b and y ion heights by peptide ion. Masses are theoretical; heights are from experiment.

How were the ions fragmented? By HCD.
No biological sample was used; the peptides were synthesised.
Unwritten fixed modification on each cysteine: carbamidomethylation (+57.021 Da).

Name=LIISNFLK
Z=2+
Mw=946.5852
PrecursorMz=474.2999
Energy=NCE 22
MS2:
147.113 : 10 [y1]
227.175 : 400 [b2]
340.259 : 20 [b3]
361.216 : 40 [y6(2+)]
417.758 : 20 [y7(2+)]
521.308 : 20 [y4]
608.340 : 160 [y5]
721.424 : 999 [y6]
834.508 : 60 [y7]
$$$$

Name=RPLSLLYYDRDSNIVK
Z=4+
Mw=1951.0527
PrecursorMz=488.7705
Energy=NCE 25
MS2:
147.113 : 40 [y1]
246.181 : 30 [y2]
254.161 : 30 [b2]
284.184 : 20 [b5(2+)]
340.726 : 30 [b6(2+)]
367.245 : 40 [b3]
416.238 : 20 [y7(2+)]
424.879 : 70 [y10(3+)]
454.277 : 200 [b4]
462.574 : 40 [y11(3+)]
473.751 : 50 [y8(2+)]
555.283 : 360 [y9(2+)]
560.340 : 20 [y5]
567.361 : 519 [b5]
636.815 : 999 [y10(2+)]
680.445 : 150 [b6]
693.357 : 350 [y11(2+)]
749.899 : 40 [y12(2+)]
793.415 : 20 [y13(2+)]
$$$$

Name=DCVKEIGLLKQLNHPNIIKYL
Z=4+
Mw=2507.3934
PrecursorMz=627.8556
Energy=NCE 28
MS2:
132.102 : 200 [y1]
276.065 : 200 [b2]
295.165 : 400 [y2]
430.766 : 999 [y7(2+)]
550.299 : 100 [b14(3+)]
620.665 : 200 [b16(3+)]
658.359 : 200 [b17(3+)]
676.888 : 100 [y11(2+)]
712.096 : 200 [y18(3+)]
738.752 : 200 [b19(3+)]
740.935 : 100 [y12(2+)]
745.119 : 200 [y19(3+)]
824.946 : 400 [b14(2+)]
$$$$

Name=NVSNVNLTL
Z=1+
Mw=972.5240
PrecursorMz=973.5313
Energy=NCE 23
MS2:
214.119 : 60 [b2]
301.151 : 60 [b3]
415.194 : 200 [b4]
460.277 : 50 [y4]
514.262 : 589 [b5]
559.345 : 70 [y5]
628.305 : 240 [b6]
673.388 : 30 [y6]
741.389 : 999 [b7]
760.420 : 170 [y7]
842.437 : 500 [b8]
859.488 : 30 [y8]
$$$$

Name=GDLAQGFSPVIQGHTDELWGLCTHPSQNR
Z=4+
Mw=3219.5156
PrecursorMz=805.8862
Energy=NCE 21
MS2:
286.140 : 304 [b3]
357.177 : 348 [b4]
485.235 : 217 [b5]
542.257 : 43 [b6]
689.325 : 87 [b7]
734.859 : 130 [y12(2+)]
815.729 : 217 [y21(3+)]
844.740 : 348 [y22(3+)]
893.763 : 217 [y23(3+)]
912.770 : 999 [y24(3+)]
955.456 : 391 [y25(3+)]
979.135 : 130 [y26(3+)]
$$$$

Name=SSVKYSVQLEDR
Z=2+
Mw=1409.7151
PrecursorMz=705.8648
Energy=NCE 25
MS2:
175.071 : 50 [b2]
175.119 : 130 [y1]
274.140 : 40 [b3]
290.146 : 90 [y2]
402.235 : 160 [b4]
419.188 : 70 [y3]
532.273 : 80 [y4]
565.298 : 300 [b5]
569.299 : 559 [y9(2+)]
618.833 : 240 [y10(2+)]
652.330 : 230 [b6]
660.331 : 190 [y5]
662.349 : 70 [y11(2+)]
751.398 : 50 [b7]
759.400 : 140 [y6]
846.432 : 669 [y7]
879.457 : 40 [b8]
992.541 : 20 [b9]
1009.495 : 999 [y8]
1121.584 : 40 [b10]
1137.590 : 190 [y9]
1236.611 : 70 [b11]
$$$$

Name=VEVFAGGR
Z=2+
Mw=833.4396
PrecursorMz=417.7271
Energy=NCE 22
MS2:
229.118 : 889 [b2]
254.137 : 30 [y5(2+)]
289.162 : 120 [y3]
303.672 : 90 [y6(2+)]
328.187 : 160 [b3]
360.199 : 270 [y4]
475.255 : 10 [b4]
507.267 : 639 [y5]
606.336 : 999 [y6]
735.378 : 170 [y7]
$$$$

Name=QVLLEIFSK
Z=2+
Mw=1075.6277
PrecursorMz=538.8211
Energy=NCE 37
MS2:
147.113 : 330 [y1]
228.134 : 250 [b2]
234.145 : 939 [y2]
341.218 : 70 [b3]
368.716 : 10 [y6(2+)]
381.213 : 999 [y3]
494.297 : 500 [y4]
583.345 : 10 [b5]
623.340 : 579 [y5]
736.424 : 450 [y6]
849.508 : 360 [y7]
948.576 : 20 [y8]
$$$$

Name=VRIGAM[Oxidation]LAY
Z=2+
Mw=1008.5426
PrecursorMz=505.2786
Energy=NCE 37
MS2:
182.081 : 460 [y1]
249.163 : 40 [b5(2+)]
253.118 : 120 [y2]
256.177 : 40 [b2]
322.681 : 280 [b6(2+)]
379.223 : 20 [b7(2+)]
426.282 : 20 [b4]
497.319 : 639 [b5]
644.355 : 999 [b6]
757.439 : 300 [b7]
828.476 : 80 [b8]
$$$$

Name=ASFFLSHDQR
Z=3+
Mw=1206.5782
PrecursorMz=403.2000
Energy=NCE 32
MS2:
159.076 : 190 [b2]
175.119 : 170 [y1]
278.135 : 250 [y4(2+)]
303.178 : 999 [y2]
321.651 : 270 [y5(2+)]
378.193 : 170 [y6(2+)]
418.204 : 150 [y3]
451.728 : 170 [y7(2+)]
453.213 : 60 [b4]
525.262 : 30 [y8(2+)]
555.263 : 200 [y4]
642.295 : 829 [y5]
755.379 : 420 [y6]
902.448 : 180 [y7]
$$$$

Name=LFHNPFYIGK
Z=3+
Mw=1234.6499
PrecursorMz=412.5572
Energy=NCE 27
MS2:
147.113 : 130 [y1]
159.113 : 10 [y3(2+)]
204.134 : 799 [y2]
240.644 : 30 [y4(2+)]
256.634 : 70 [b4(2+)]
261.160 : 10 [b2]
305.161 : 80 [b5(2+)]
317.218 : 440 [y3]
362.705 : 210 [y6(2+)]
378.695 : 20 [b6(2+)]
398.219 : 180 [b3]
480.282 : 999 [y4]
488.256 : 190 [y8(2+)]
512.262 : 420 [b4]
561.790 : 370 [y9(2+)]
609.314 : 180 [b5]
627.350 : 120 [y5]
724.403 : 190 [y6]
756.383 : 110 [b6]
838.446 : 160 [y7]
919.446 : 50 [b7]
$$$$